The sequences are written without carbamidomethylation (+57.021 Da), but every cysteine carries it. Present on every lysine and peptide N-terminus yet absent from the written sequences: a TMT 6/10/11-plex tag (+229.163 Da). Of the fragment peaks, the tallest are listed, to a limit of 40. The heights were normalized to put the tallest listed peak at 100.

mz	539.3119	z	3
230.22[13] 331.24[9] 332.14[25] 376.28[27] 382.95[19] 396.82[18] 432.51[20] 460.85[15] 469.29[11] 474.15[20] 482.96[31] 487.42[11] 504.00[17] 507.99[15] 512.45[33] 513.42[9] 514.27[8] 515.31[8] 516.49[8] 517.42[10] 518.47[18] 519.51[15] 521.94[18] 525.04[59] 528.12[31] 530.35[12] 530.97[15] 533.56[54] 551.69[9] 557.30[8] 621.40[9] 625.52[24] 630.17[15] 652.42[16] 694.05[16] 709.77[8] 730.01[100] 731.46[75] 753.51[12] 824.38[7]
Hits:
  RYNEATLYK (99%)
Mods: only the fixed ones
Chemical formula: C68[13C]8H120N16[15N]2O20
Mass error: +0.2 ppm
Backbone bonds with an ion: 5 of 8
Species: Homo sapiens
Order taken from the database: R1-N3, L7-Y8
Peak labels:
376.28,y1
652.42,y3
753.51,y4
824.38,y5
332.14,b3++
396.82,b4++
432.51,b5++
482.96,b6++
530.35,b7-H2O++
533.56,precursor-H2O+++

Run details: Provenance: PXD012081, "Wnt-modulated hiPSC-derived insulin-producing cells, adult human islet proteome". The origin of the sample is Homo sapiens. The sample: run type: fraction series; material: hiPSC-derived pancreatic endocrine cells and adult pancreatic islets (mixed in TMT pool); extract: basic pH reversed-phase peptide fraction. Proteins were subjected to digestion with trypsin. The spectra come from Orbitrap Fusion, and fragmentation was by CID. MS2 resolution: low (0.5 m/z tolerance).